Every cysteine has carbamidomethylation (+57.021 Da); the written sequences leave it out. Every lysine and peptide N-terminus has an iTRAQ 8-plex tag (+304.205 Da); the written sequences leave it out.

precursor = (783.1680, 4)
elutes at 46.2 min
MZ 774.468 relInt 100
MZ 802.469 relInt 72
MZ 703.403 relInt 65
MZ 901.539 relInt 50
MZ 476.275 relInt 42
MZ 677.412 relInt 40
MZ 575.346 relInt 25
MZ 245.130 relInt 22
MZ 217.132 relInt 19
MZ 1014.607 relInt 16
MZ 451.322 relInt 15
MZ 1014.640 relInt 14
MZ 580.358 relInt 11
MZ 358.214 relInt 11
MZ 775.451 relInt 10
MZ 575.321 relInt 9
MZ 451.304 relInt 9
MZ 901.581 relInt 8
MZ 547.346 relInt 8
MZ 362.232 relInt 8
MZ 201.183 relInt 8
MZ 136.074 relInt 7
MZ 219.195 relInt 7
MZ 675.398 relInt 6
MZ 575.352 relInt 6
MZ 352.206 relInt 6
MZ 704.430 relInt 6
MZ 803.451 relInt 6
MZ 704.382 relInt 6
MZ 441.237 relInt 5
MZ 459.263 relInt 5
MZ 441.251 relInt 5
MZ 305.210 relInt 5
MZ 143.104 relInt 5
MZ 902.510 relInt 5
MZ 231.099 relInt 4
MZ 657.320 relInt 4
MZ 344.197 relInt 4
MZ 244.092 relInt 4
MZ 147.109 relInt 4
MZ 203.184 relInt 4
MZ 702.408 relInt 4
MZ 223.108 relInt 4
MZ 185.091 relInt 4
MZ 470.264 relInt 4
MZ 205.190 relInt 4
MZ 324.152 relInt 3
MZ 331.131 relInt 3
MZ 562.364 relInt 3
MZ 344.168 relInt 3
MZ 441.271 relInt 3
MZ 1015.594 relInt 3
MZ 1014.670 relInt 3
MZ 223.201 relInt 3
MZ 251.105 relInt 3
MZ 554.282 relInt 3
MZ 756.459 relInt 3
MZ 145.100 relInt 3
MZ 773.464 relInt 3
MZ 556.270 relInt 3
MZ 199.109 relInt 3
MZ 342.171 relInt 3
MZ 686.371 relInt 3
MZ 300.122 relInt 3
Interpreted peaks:
mz,ion
451.322,y1
580.358,y2
677.412,y3
774.468,y4
362.232,b1
476.275,b2
575.346,b3
703.403,b4
802.469,b5
901.539,b6
1014.640,b7
756.459,y4-H2O
686.371,b4-NH3
547.346,a3
217.132,PF-CO internal
231.099,TE internal
244.092,QD internal
245.130,PF internal
324.152,PPE internal
358.214,IPF internal
459.263,PFLT internal
136.074,imm(Y)
305.210,whole tag
Candidate peptides:
- GNVQVVIPFLTESYSSSQDPPEK (99%)
Modifications: only the fixed ones | Precursor error: -2.0 ppm | Share of listed intensity explained: 73% | Backbone bonds with an ion: 11 of 22 | Precursor neutral mass: 3128.643 Da

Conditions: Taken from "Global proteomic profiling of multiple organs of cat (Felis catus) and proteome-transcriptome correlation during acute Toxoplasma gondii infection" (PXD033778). Species: Felis catus. Conditions of this sample: time: 7 days post-infection. Peptides were produced with trypsin as the protease. Data acquired on TripleTOF 5600.